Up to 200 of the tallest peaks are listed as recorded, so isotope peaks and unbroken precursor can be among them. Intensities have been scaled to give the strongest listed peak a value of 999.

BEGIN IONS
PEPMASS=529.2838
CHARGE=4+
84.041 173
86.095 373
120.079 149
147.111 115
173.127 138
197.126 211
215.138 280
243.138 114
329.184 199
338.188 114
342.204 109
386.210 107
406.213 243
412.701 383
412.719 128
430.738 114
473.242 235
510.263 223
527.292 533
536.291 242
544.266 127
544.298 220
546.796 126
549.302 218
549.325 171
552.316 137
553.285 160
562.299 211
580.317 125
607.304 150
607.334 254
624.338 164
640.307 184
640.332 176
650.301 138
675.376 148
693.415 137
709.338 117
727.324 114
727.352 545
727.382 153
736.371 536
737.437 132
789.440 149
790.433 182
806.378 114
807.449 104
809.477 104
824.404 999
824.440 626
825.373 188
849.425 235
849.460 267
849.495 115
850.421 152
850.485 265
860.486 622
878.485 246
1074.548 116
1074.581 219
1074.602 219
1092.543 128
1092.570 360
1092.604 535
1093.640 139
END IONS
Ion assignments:
m/z 147.111: y1+ +K
m/z 406.213: y3+ +C(+57.02)V
m/z 553.285: y4+ +F
m/z 640.307: y5+ +S
m/z 727.352: y6+ +S
m/z 824.404: y7+ +P
m/z 412.701: y7++
m/z 243.138: b2+ +EI
m/z 580.317: b5+ +SLH
m/z 807.449: b7+ +LN
m/z 878.485: b8+ +A
m/z 1092.570: b10+ +VD
m/z 546.796: b10++
m/z 709.338: y6-H2O+
m/z 806.378: y7-H2O+
m/z 562.299: b5-H2O+
m/z 675.376: b6-H2O+
m/z 789.440: b7-H2O+
m/z 860.486: b8-H2O+
m/z 430.738: b8-H2O++
m/z 1074.548: b10-H2O+
m/z 215.138: a2+
m/z 552.316: a5+
m/z 850.485: a8+
m/z 338.188: internal SLH
m/z 86.095: Imm-L/I
m/z 120.079: Imm-F
What it could be: {"EISLHLNAVDVVPSSFC(+57.02)VK": "99%"}
Mods: carbamidomethylation on C17 | Chemical formula: C94H152N24O29S | Monoisotopic mass: 2113.0878 Da | Share of listed intensity explained: 45% | Bonds covered: 11 of 18 | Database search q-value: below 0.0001 | Neutral mass: 2113.106 Da

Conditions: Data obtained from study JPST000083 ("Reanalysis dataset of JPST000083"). Source species: Homo sapiens. Sample conditions: strain: 414C2 induced pluripotent stem cell line; material: cells. Digested with trypsin. The instrument in this experiment was TripleTOF 5600.